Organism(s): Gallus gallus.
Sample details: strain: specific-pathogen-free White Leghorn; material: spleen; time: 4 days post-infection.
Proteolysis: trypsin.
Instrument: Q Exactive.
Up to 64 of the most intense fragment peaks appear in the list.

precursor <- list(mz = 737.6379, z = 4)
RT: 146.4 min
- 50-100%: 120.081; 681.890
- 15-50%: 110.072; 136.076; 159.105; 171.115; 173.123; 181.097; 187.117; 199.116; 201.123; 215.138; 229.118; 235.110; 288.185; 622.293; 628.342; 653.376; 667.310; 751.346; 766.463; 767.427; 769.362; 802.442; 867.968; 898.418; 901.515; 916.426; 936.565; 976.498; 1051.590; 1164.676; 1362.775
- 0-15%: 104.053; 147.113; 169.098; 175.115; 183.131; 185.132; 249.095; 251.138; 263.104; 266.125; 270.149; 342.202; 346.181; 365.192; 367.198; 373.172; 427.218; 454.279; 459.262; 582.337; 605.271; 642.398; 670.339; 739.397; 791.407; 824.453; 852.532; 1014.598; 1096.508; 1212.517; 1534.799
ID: QHVQEFFPTVSLGDPTLDGLLAQHGLK
ID confidence: 99%
Lower-ranked matches: none found
PTMs: none
Elemental formula: C134H207N35O40
Precursor error: -0.5 ppm
Matched intensity: 56%
Bond coverage: 18 of 26
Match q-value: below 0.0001
Protein: Lipase maturation factor (LMF2, A0A8V0XVE6)
Position in protein: 577-603
Organism: Gallus gallus
Neutral mass: 2946.522 Da
Order not shown by the fragments: Q1-H2, Q4-E5, P8-V10, P15-T16, G19-L20, H24-L26
Matched peaks:
mz,ion
120.081,immonium F
681.890,y13^2
916.426,b7
1051.590,y10
769.362,b6
1362.775,y13
936.565,y9
653.376,y6
201.123,int. TV
867.968,y17^2
229.118,int. LD
898.418,b7-18
751.346,b6-18
215.138,int. TL
766.463,y7
110.072,immonium H
1164.676,y11
622.293,b5
605.271,b5-17
454.279,y4
249.095,b2-17
427.218,int. DPTL
739.397,y14^2
824.453,y16^2
365.192,b3
1096.508,b9-18
373.172,int. SLGD
147.113,y1
582.337,y5
1534.799,y15
266.125,b2
Another precursor seems to contribute: TPFLLVGTQIDLR/2 at m/z 736.93, with b4 459.262, y7 802.442, y8 901.515, y9 1014.598